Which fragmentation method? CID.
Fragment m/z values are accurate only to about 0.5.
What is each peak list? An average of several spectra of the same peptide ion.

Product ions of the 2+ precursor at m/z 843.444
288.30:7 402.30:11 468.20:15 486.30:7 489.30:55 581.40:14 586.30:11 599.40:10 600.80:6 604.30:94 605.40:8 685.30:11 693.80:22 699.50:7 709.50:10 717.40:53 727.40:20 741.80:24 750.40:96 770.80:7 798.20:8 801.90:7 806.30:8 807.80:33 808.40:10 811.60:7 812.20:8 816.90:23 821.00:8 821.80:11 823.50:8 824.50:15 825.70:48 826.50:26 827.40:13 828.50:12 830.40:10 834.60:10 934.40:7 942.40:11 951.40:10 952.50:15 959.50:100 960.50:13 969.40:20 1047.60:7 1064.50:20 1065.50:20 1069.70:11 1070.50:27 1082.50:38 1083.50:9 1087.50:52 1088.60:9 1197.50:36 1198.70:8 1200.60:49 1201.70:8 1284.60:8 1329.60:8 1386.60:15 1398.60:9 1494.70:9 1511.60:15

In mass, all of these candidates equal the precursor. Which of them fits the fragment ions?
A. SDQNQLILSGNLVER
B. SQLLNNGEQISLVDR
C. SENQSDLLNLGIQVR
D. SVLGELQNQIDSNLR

Answer D: SVLGELQNQIDSNLR. The number of matched b and y ions is 1 for A, 4 for B, 4 for C and 22 for D.

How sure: 0.99
Peak annotations:
* 288.30 = y2
* 402.30 = y3
* 468.20 = b5-H2O
* 486.30 = b5
* 489.30 = y4
* 581.40 = b6-H2O
* 586.30 = y5-H2O
* 599.40 = b6
* 600.80 = y10++
* 604.30 = y5
* 605.40 = y5 iso1
* 693.80 = y12++
* 717.40 = y6
* 727.40 = b7
* 750.40 = y13++
* 834.60 = precursor-H2O++
* 942.40 = y8-NH3
* 951.40 = b9-H2O
* 952.50 = b9-NH3
* 959.50 = y8
* 960.50 = y8 iso1
* 969.40 = b9
* 1064.50 = b10-H2O
* 1065.50 = b10-NH3
* 1070.50 = y9-NH3
* 1082.50 = b10
* 1083.50 = b10 iso1
* 1087.50 = y9
* 1088.60 = y9 iso1
* 1197.50 = b11
* 1198.70 = b11 iso1
* 1200.60 = y10
* 1201.70 = y10 iso1
* 1284.60 = b12
* 1329.60 = y11
* 1386.60 = y12
* 1398.60 = b13
* 1494.70 = b14-NH3
* 1511.60 = b14